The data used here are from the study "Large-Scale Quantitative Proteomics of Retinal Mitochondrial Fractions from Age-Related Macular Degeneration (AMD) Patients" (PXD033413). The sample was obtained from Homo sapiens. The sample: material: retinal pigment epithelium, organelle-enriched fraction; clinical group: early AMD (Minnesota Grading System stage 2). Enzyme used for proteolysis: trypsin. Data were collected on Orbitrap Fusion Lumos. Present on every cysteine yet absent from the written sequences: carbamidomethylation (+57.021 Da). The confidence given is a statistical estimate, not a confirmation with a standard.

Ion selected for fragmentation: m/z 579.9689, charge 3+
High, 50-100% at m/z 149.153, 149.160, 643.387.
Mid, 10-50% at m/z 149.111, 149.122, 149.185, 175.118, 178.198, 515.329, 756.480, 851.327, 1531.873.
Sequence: FPYCEATLLQQLVR
Assignment confidence: probable
Runners-up: none in contention
PTMs: only the fixed ones
Formula: C79H124N20O22S
Intensity explained: 36%
Bond coverage: 4 of 13
Organism: Homo sapiens
Neutral mass: 1736.885 Da
Order not shown by the fragments: F1-L8, Q11-V13
Ions assigned: 643.39 [y5]; 175.12 [y1]; 515.33 [y4]; 756.48 [y6]; 851.33 [b7-H2O]